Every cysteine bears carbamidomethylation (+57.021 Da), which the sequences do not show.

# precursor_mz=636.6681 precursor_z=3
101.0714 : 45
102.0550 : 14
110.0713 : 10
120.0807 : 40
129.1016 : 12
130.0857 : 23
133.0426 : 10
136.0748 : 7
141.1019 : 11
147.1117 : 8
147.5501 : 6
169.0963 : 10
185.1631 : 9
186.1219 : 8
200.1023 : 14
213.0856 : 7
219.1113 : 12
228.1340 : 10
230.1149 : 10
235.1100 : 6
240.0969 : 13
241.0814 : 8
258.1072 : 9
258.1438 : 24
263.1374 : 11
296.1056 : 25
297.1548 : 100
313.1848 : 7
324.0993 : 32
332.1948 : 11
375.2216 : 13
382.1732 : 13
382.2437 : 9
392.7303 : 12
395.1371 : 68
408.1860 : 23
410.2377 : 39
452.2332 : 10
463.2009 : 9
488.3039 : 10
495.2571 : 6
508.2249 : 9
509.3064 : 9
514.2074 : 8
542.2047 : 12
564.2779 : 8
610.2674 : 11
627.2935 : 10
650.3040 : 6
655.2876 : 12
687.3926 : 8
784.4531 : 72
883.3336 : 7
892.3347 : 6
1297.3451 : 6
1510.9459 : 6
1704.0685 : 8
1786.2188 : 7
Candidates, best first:
  CYAFLLVQEPAQIVEK [secure]
Modified residues: only the fixed ones
Monoisotopic mass: 1906.9863 Da
Bond coverage: 9 of 15
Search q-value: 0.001
Protein's organism: Homo sapiens
Neutral mass: 1906.982 Da
Fragment ions: 297.1548 int. PAQ, 784.4531 y7, 395.1371 b3, 101.0714 immonium Q, 120.0807 immonium F, 410.2377 int. PAQI, 324.0993 b2, 296.1056 a2, 258.1438 y2-18, 130.0857 y1-17, 102.0550 immonium E, 200.1023 int. AQ, 382.1732 int. YAF, 375.2216 y3, 240.0969 int. QE-18, 129.1016 y1-18, 392.7303 y7^2, 655.2876 b5, 542.2047 b4, 219.1113 int. AF, 332.1948 int. AFL, 141.1019 int. PA-28, 228.1340 int. VQ, 488.3039 y4, 133.0426 a1, 169.0963 int. PA, 627.2935 a5, 258.1072 int. QE, 509.3064 int. PAQIV, 687.3926 y6, 514.2074 a4, 147.1117 y1, 313.1848 int. AQI, 136.0748 immonium Y, 495.2571 int. YAFL

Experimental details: This sample is of Homo sapiens origin. enzyme=trypsin. The mass spectrometer used for acquisition was Q Exactive.